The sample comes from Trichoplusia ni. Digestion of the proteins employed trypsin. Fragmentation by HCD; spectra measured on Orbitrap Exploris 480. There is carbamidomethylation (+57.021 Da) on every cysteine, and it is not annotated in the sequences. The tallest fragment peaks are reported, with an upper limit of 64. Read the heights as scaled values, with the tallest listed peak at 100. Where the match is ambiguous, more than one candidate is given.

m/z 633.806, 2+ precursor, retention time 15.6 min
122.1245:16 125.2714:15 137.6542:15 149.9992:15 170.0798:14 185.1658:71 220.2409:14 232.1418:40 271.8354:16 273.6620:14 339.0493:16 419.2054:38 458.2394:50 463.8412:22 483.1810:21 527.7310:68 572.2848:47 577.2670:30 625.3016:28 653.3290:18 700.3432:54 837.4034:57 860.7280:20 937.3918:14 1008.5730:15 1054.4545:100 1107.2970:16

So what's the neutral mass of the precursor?
First m/z − 1.00728, then × 2: 1265.597 Da.

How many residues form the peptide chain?
The peptide is 11 residues long.

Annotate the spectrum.
232.1418: y2; 458.2394: y4; 572.2848: y5; 700.3432: y6; 837.4034: y7; 419.2054: y7++; 1054.4545: y9; 527.7310: y9++; 577.2670: y10++; 185.1658: a2; 625.3016: parent-NH3++; 483.1810: int(GCHQ)

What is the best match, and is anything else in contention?
1) LVGCHQNPEGR, probability 99%